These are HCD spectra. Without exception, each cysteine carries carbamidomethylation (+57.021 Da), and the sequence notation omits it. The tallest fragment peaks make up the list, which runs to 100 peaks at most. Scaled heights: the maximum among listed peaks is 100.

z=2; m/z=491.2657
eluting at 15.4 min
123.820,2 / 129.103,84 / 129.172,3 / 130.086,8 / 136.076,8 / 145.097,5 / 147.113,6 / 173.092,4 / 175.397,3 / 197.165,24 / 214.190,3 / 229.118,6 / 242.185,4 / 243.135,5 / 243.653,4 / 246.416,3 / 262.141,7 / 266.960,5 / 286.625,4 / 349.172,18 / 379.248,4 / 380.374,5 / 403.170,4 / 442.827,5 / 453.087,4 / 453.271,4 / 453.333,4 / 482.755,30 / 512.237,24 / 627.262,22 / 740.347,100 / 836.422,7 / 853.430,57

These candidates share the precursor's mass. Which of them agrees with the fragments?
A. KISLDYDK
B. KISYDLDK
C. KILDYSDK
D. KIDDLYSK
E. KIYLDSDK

Option C, KILDYSDK. How many b and y ions match? 5 for A, 5 for B, 8 for C, 4 for D and 6 for E.

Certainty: 0.99
Identified fragments: 147.113 is y1, 262.141 is y2, 349.172 is y3, 512.237 is y4, 627.262 is y5, 740.347 is y6, 853.430 is y7, 242.185 is b2, 129.103 is y1-H2O, 130.086 is y1-NH3, 453.271 is b4-NH3, 214.190 is a2, 482.755 is parent-NH3^2, 229.118 is internal LD, 136.076 is Y immonium